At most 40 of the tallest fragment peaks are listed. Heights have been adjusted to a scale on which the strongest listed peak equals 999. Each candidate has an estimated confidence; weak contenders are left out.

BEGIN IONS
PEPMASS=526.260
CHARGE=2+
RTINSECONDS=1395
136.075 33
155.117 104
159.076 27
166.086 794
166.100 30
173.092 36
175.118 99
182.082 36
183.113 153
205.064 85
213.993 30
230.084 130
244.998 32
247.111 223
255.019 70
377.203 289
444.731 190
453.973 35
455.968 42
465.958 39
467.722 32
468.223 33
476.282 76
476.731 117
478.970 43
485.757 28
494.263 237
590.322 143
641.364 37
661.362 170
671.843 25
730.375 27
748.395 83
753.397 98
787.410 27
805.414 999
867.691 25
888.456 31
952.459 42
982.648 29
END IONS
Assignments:
175.118 y1 +R
476.282 y4 +STL
590.322 y5 +N
661.362 y6 +A
748.395 y7 +S
805.414 y8 +G
952.459 y9 +M[+15.9949]
476.731 y9 2+
247.111 b2 +VM[+15.9949]
730.375 y7-H2O
787.410 y8-H2O
888.456 y9-CH4SO
444.731 y9-CH4SO 2+
467.722 y9-H2O 2+
183.113 b2-CH4SO
494.263 precursor-CH4SO 2+
159.076 int(SA)
205.064 int(M[+15.9949]G)
468.223 y9-H2O 2+ iso1
Match: VM[+15.9949]GSANSTLR (high)
Mods: oxidation on M2 | Molecular formula: C41H74N14O16S | Bond coverage: 7 of 9 | Protein's organism: Homo sapiens | Residues whose order the peaks leave open: S7-L9

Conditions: Source species: Homo sapiens. Fragmentation was carried out by HCD.